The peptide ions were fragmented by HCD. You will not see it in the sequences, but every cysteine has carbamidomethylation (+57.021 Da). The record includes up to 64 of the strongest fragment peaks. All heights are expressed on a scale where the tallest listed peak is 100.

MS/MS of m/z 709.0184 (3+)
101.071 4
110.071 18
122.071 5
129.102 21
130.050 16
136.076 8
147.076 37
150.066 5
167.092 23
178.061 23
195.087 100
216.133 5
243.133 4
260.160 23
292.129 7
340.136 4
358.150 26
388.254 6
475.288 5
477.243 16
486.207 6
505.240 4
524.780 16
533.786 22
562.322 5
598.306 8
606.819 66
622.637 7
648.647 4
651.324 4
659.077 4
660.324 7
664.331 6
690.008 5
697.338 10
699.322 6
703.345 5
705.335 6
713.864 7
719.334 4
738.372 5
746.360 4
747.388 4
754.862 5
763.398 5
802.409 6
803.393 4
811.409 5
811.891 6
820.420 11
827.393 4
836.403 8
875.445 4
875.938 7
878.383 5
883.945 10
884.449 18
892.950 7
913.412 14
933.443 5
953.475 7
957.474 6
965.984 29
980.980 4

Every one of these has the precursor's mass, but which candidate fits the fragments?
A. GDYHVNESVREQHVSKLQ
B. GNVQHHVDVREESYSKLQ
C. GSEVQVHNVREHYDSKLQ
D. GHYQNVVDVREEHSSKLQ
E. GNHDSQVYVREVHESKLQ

Option D. Matches among the b and y ions: 5 for A, 5 for B, 5 for C, 18 for D and 5 for E.

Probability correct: 99%
Ions assigned:
101.071: immonium Q
110.071: immonium H
130.050: y1-NH3
136.076: immonium Y
147.076: y1
167.092: a2
195.087: b2
216.133: int(SK)
243.133: y2-NH3
260.160: y2
292.129: int(YQ)
340.136: b3-H2O
358.150: b3
388.254: y3
475.288: y4
486.207: b4
505.240: int(YQNV)
562.322: y5
598.306: y10-NH3²⁺
606.819: y10²⁺
664.331: y11²⁺
690.008: y17³⁺
699.322: b6
703.345: precursor-NH3³⁺
713.864: y12²⁺
763.398: y13²⁺
820.420: y14²⁺
875.445: y15-H2O²⁺
875.938: y15-NH3²⁺
884.449: y15²⁺
913.412: b8
933.443: b16²⁺
965.984: y16²⁺
980.980: b17-H2O²⁺